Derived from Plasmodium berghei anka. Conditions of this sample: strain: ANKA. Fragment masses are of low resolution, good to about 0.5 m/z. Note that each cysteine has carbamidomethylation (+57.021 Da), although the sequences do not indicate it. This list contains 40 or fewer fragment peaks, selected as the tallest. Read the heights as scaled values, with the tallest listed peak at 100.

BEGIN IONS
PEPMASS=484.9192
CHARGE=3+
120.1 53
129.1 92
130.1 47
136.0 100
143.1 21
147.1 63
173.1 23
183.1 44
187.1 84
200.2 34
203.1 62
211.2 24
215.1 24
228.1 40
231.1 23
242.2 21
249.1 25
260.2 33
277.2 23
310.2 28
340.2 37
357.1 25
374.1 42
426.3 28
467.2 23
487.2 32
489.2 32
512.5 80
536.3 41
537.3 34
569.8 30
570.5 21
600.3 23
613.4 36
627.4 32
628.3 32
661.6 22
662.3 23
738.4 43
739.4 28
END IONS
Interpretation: LNSN(deam)GDNHLINLK (fairly high, 95%)
Modifications: deamidation on N4; Molecular formula: C61H101N19O22; Theoretical neutral mass: 1451.7369 Da; Precursor error: -0.7 ppm; Intensity explained: 38%; Measured neutral mass: 1451.736 Da; Residues the ladder does not order: L1-N2, N7-H8
Fragment matches: 147.1 y1+ | 260.2 y2+ | 374.1 y3+ | 600.3 y5+ | 426.3 y7++ | 512.5 y9++ | 569.8 y10++ | 613.4 y11++ | 228.1 b2+ | 487.2 b5+ | 129.1 y1-H2O+ | 242.2 y2-H2O+ | 211.2 b2-NH3+ | 200.2 a2+